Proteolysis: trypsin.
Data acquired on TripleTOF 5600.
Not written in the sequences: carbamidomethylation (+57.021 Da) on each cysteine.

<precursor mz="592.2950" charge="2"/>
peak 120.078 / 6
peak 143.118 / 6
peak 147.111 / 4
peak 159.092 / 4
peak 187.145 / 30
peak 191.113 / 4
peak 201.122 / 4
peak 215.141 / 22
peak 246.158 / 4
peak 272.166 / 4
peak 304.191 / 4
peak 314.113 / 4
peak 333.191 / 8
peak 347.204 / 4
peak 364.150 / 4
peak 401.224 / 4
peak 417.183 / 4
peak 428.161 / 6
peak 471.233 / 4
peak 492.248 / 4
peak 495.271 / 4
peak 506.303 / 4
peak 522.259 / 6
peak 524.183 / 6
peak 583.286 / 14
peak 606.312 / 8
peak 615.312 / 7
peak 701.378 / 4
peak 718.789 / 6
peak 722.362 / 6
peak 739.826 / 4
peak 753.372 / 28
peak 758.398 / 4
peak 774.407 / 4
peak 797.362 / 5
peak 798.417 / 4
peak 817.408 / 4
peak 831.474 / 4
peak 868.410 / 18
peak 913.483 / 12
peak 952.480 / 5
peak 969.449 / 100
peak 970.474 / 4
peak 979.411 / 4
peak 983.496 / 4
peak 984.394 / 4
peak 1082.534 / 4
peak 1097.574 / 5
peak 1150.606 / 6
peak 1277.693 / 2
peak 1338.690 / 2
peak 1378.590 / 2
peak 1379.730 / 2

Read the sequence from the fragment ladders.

With m/z 592.2950 and charge 2+, the precursor has a neutral mass of 1182.575 Da.

y ladder (C-terminus first), start = water + proton (19.018):
y1 147.111: +128.093 = K
y2 333.191: +186.080 = W
y4 606.312: +273.121 = tentatively C(+57.02) + L/I, or S + W, order unknown
y5 753.372: +147.060 = F
y6 868.410: +115.038 = D
y7 969.449: +101.039 = T
y8 1082.534: +113.085 = L/I
Subtract the last y ion from the whole peptide (MH+): 101.05 = T

So far the sequence reads TLTDF[273.121]WK, with masses in place of the unread parts. Mass does not tell L from I, so L stands for either.

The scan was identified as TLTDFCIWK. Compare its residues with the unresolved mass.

273.121: C(cam)I, 273.115 by calculation
The peptide's calculated mass is 1182.574 Da.

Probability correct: 99%
Assigned peaks: y1 147.111, y2 333.191, y4 606.312, y5 753.372, y6 868.410, y7 969.449, y8 1082.534, b2 215.141, a2 187.145, prec-H2O++ 583.286, internal TDF 364.150, internal TDFC 524.183, immonium F 120.078, immonium W 159.092